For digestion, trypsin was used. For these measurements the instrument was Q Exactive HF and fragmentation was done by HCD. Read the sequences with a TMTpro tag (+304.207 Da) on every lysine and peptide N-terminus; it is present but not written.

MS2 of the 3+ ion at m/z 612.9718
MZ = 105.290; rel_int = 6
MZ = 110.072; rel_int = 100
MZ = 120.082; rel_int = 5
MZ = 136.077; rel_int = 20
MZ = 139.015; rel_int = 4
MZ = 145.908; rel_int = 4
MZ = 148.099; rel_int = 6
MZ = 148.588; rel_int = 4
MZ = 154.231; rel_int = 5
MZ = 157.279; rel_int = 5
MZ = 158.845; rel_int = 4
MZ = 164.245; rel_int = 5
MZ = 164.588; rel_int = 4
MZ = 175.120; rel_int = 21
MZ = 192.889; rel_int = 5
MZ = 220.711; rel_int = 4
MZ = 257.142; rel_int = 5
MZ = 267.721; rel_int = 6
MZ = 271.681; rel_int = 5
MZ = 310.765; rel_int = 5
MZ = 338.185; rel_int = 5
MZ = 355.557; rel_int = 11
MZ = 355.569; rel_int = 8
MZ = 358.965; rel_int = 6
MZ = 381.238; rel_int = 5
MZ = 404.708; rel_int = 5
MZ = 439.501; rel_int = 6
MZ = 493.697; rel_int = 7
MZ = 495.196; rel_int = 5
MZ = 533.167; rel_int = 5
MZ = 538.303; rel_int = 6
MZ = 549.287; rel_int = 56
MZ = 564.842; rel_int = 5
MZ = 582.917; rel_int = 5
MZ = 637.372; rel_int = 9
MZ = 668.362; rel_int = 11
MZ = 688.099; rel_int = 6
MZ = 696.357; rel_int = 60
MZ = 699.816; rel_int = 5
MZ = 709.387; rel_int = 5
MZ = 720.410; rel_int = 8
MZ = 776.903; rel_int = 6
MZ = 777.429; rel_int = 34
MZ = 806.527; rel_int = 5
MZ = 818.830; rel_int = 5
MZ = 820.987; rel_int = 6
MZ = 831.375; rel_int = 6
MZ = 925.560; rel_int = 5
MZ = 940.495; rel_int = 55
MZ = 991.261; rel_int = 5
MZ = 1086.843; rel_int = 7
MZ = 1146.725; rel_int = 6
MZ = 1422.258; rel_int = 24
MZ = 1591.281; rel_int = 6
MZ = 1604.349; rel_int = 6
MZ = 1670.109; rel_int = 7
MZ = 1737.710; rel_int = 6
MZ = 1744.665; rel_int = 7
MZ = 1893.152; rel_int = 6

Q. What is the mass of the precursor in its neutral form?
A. 1835.894 Da, from (m/z − 1.00728) × 3.

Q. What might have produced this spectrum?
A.
1) EDFHYGM(+15.99)VVTYR [0.95]

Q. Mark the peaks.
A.
110.072: Imm-H
120.082: Imm-F
136.077: Imm-Y
175.120: y1
338.185: y2
538.303: y4
549.287: b2
637.372: y5
668.362: a3
696.357: b3
720.410: y6-CH4SO
777.429: y7-CH4SO
940.495: y8-CH4SO

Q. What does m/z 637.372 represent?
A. The peak at m/z 637.372 is assigned to y5, which represents the last 5 residues (VVTYR), charge 1+.

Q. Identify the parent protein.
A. Complement component receptor 1-like protein (Cr1l, Q64735), residues 225 to 236.